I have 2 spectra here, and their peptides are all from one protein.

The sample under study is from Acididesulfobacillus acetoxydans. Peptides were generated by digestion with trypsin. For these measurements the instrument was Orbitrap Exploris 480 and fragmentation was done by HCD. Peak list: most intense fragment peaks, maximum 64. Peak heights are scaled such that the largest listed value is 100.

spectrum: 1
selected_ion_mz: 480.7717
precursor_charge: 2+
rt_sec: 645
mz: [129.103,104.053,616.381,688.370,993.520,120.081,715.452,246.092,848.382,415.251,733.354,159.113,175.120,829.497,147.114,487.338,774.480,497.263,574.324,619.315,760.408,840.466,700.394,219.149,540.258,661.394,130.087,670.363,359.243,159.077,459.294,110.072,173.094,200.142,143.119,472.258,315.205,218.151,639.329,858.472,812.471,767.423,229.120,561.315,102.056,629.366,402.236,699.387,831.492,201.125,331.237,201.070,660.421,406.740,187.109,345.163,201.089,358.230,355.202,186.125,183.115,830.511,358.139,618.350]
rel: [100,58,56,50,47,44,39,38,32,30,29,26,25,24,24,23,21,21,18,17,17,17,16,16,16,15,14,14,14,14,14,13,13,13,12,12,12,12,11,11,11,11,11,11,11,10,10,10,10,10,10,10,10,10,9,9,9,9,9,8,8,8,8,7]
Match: MNVEKALR, 99%
Peak identities:
m/z 102.056: imm. E
m/z 104.053: imm. M
m/z 175.120: y1
m/z 246.092: b2
m/z 345.163: b3
m/z 358.230: y6^2
m/z 359.243: y3
m/z 406.740: y7-17^2
m/z 415.251: y7^2
m/z 472.258: prec-17^2
m/z 487.338: y4
m/z 616.381: y5
m/z 715.452: y6
m/z 812.471: y7-17
m/z 829.497: y7

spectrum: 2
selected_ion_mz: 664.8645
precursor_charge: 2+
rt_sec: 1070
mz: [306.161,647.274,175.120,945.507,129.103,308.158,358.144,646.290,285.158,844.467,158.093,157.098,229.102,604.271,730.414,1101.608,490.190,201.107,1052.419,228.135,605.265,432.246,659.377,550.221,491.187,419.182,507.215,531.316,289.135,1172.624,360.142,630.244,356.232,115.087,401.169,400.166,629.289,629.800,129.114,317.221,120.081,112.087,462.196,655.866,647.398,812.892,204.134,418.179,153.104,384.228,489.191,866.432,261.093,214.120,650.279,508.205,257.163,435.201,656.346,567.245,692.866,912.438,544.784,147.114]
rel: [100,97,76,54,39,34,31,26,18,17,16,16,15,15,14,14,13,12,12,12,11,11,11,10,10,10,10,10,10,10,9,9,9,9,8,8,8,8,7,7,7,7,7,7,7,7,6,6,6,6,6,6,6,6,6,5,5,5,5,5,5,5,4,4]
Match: GVAGVTNAQVDLGK, 99%
Peak identities:
m/z 129.103: a2
m/z 147.114: y1
m/z 157.098: b2
m/z 204.134: y2
m/z 228.135: b3
m/z 257.163: a4
m/z 285.158: b4
m/z 317.221: y3
m/z 356.232: a5
m/z 384.228: b5
m/z 432.246: y4
m/z 531.316: y5
m/z 655.866: prec-18^2
m/z 656.346: prec-17^2
m/z 659.377: y6
m/z 730.414: y7
m/z 844.467: y8
m/z 945.507: y9
m/z 1101.608: y11
m/z 1172.624: y12

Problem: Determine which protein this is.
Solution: Heavy-metal-associated domain (DEACI_1059, A0A8S0XAW4).

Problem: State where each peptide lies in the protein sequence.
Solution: MNVEKALR (19-26), GVAGVTNAQVDLGK (27-40).

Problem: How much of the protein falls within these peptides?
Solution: Together they cover 22 out of 67 residues (33%).